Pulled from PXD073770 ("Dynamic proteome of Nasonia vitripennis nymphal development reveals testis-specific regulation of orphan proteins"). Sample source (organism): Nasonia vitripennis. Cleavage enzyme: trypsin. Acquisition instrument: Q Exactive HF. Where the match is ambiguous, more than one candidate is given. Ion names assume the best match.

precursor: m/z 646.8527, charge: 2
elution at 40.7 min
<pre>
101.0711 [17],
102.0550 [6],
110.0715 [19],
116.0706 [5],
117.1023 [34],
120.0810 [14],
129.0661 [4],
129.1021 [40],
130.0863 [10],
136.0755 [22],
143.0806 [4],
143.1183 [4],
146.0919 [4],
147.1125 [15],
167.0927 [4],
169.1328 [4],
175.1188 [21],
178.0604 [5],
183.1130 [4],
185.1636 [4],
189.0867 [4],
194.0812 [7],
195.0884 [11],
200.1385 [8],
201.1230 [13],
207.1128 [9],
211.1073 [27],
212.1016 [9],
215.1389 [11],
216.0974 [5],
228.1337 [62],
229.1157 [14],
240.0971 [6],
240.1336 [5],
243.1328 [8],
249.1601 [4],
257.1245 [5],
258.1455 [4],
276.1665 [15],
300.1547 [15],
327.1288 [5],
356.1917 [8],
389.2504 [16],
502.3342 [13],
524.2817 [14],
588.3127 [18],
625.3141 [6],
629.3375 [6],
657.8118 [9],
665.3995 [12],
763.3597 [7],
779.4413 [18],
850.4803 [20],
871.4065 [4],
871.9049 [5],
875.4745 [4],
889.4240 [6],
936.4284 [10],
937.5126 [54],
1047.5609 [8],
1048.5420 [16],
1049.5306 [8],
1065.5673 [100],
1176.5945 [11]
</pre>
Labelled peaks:
175.1188 → y1+ +R
276.1665 → y2+ +T
389.2504 → y3+ +I
502.3342 → y4+ +L
665.3995 → y5+ +Y
779.4413 → y6+ +N
850.4803 → y7+ +A
937.5126 → y8+ +S
1065.5673 → y9+ +Q
228.1337 → b2+ +VQ
356.1917 → b3+ +Q
1047.5609 → y9-H2O+
1048.5420 → y9-NH3+
524.2817 → y9-H2O++
1176.5945 → y10-NH3+
588.3127 → y10-H2O++
211.1073 → b2-NH3+
200.1385 → a2+
215.1389 → int(IT)
216.0974 → int(QS)
257.1245 → int(QQ)
101.0711 → immonium Q
136.0755 → immonium Y
What it could be: {"VQQSANYLITR": "firm"}
Modified residues: none
Theoretical neutral mass: 1291.6884 Da
Bonds covered: 9 of 10
Measured neutral mass: 1291.691 Da